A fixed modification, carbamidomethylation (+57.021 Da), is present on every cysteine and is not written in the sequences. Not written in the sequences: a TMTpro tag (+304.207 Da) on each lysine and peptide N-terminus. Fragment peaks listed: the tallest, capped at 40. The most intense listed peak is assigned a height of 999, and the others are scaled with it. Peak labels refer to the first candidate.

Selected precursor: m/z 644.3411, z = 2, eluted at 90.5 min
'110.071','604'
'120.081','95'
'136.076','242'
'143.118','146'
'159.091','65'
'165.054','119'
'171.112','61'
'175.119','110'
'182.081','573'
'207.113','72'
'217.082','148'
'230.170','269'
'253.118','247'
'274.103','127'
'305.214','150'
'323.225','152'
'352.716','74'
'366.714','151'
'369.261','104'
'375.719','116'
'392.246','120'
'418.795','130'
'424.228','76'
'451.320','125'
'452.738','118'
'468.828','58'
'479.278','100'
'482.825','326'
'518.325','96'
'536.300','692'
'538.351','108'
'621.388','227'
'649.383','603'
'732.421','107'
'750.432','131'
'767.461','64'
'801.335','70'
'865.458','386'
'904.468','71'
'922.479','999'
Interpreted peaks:
- y1 +Y, 182.081
- y2 +A, 253.118
- b1 +S, 392.246
- b2 +S, 479.278
- b3 +G, 536.300
- b4 +L, 649.383
- b5 +T, 750.432
- b6 +D, 865.458
- b7 +G, 922.479
- b5-H2O, 732.421
- b7-H2O, 904.468
- a4, 621.388
- internal GL-CO, 143.118
- internal GL, 171.112
- internal TD, 217.082
- internal TDG, 274.103
- immonium Y, 136.076
- tag ion, 305.214
Possible peptides:
  SSGLTDGIAY - very high
Mods: only the fixed ones; Calculated mass: 1286.6679 Da; Cleavages seen: 9 of 9; Protein match: Titin (TTN, Q8WZ42); Specificity: one end was not made by the enzyme; Order not shown by the fragments: none

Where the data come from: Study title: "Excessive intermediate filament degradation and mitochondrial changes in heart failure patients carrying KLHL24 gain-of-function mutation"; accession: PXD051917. Source species: Homo sapiens. Digestion protease: trypsin. Spectra from Orbitrap Exploris 480, fragmentation method HCD.